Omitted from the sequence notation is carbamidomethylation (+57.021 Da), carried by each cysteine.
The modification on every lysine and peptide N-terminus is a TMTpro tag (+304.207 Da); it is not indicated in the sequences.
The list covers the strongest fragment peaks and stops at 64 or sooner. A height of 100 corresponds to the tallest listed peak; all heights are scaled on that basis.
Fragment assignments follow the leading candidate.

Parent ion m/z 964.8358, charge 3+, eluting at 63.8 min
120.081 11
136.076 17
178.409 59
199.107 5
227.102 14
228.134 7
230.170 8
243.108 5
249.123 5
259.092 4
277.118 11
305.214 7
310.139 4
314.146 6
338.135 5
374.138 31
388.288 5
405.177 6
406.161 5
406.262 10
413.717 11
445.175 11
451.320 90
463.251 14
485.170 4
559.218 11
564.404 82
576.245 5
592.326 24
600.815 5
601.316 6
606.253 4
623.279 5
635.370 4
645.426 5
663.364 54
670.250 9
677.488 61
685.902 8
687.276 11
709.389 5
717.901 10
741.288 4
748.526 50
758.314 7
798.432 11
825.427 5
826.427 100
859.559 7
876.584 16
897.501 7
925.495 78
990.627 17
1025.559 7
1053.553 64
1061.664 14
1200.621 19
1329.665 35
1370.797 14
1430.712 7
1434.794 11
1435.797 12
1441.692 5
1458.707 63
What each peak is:
120.081  Imm-F
136.076  Imm-Y
199.107  int EP-CO
227.102  int EP
228.134  int VQ
243.108  int NQ
249.123  int FE-CO
259.092  int EE
277.118  int FE
305.214  cleaved tag
314.146  int ANQ
374.138  int PEM(+15.99)
405.177  int QFE
406.161  int FEE
406.262  b1
445.175  int PEM(+15.99)A
451.320  y1
559.218  int PEM(+15.99)AN
564.404  y2
592.326  b3
635.370  a4
663.364  b4
677.488  y3
685.902  y10-CH4SO^2+
687.276  int PEM(+15.99)ANQ
709.389  y10-NH3^2+
717.901  y10^2+
748.526  y4
798.432  a5
826.427  b5
859.559  y5-NH3
876.584  y5
897.501  a6
925.495  b6
990.627  y6
1025.559  a7
1053.553  b7
1061.664  y7
1200.621  b8
1329.665  b9
1370.797  y10-CH4SO
1430.712  a10
1434.794  y10
1435.797  y10 13C
1441.692  b10-NH3
1458.707  b10
Best match: TGEAYVQFEEPEM(+15.99)ANQALLK
Confidence: 0.99
Chemical formula: C116[13C]14H204N26[15N]4O41S
Bonds covered: 16 of 19
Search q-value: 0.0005
Taxon: Homo sapiens

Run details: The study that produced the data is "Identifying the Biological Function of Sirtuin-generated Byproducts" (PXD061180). The sample was sourced from Homo sapiens. HCT116 NP-40 lysates treated 30 min with 1 mM metabolite or water, heated 48-58 °C, soluble fraction pooled, SP3 trypsin/LysC digestion, TMTpro labelling, basic RP fractionation (12 fractions), nanoLC-MS/MS on Orbitrap Fusion Lumos, HCD MS2. Experimental condition: strain: HCT116; material: cell lysate; extract: soluble fraction after 48-58 °C heat gradient; multiplexed treatments: water control, O-acetyl-ADP-ribose, ADP-ribose, nicotinamide, NAD, AMP (1 mM each). Protein digestion was performed with trypsin. The fragmentation method was HCD, and the measurements were made on Orbitrap Fusion Lumos.